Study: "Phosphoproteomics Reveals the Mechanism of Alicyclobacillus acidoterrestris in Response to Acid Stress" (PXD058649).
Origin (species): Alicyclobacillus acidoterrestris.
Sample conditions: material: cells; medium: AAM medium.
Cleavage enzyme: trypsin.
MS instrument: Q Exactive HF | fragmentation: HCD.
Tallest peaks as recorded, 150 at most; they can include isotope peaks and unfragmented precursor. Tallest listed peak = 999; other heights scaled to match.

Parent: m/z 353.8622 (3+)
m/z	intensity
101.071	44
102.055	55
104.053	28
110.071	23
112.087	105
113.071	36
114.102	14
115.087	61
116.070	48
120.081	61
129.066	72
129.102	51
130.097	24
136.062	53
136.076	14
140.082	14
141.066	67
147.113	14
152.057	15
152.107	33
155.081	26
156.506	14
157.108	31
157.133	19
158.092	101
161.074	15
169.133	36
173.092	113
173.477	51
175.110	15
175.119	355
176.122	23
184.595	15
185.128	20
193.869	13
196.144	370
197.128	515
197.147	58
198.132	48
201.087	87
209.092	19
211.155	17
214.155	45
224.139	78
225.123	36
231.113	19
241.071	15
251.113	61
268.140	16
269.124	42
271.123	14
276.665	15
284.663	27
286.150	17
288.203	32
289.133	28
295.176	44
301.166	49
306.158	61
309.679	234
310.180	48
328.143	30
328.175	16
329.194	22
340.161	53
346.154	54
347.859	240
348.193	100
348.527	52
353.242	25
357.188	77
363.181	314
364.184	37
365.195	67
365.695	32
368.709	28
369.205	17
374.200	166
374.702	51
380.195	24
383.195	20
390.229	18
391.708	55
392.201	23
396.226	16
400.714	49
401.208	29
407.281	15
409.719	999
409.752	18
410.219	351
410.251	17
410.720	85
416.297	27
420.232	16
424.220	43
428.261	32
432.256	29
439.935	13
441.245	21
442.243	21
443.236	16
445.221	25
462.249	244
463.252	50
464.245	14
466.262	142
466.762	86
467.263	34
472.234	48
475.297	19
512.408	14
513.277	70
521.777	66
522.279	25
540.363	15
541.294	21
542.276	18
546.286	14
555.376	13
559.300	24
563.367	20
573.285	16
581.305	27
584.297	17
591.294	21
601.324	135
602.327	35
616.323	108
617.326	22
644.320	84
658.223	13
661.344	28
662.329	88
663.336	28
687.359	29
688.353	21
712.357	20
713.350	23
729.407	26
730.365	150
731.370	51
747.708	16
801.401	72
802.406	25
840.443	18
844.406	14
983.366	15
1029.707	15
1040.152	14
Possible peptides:
- QLAERVGMR (0.99)
PTMs: none | Chemical formula: C43H78N16O13S | Calculated monoisotopic mass: 1058.5655 Da | Observed mass: 1058.565 Da | Order not shown by the fragments: none
Fragment assignments:
  175.119 y1
  306.158 y2
  363.181 y3
  462.249 y4
  309.679 y5 2+
  374.200 y6 2+
  409.719 y7 2+
  466.262 y8 2+
  443.236 b8 2+
  157.108 y1-H2O
  158.092 y1-NH3
  289.133 y2-NH3
  346.154 y3-NH3
  445.221 y4-NH3
  601.324 y5-NH3
  301.166 y5-NH3 2+
  730.365 y6-NH3
  365.195 y6-H2O 2+
  801.401 y7-NH3
  400.714 y7-H2O 2+
  401.208 y7-NH3 2+
  224.139 b2-H2O
  225.123 b2-NH3
  295.176 b3-H2O
  424.220 b4-H2O
  581.305 b5-NH3
  368.709 b7-H2O 2+
  101.071 a1
  214.155 a2
  347.859 parent-H2O 3+
  157.133 int(LA-CO)
  173.092 int(AE-CO)
  185.128 int(LA)
  201.087 int(AE)
  268.140 int(ER-H2O)
  286.150 int(ER)
  357.188 int(AER)
  442.243 int(ERVG)
  102.055 immonium E
  104.053 immonium M
  112.087 immonium R-NH3
  176.122 y1 isotope
  310.180 y5 2+ isotope
  348.193 parent-H2O 3+ isotope
  348.527 parent-H2O 3+ 2nd isotope
  364.184 y3 isotope
  365.695 y6-H2O 2+ isotope
  374.702 y6 2+ isotope
  410.219 y7 2+ isotope
  410.720 y7 2+ 2nd isotope
  463.252 y4 isotope
  466.762 y8 2+ isotope
  467.263 y8 2+ 2nd isotope
  602.327 y5-NH3 isotope
  731.370 y6-NH3 isotope
  802.406 y7-NH3 isotope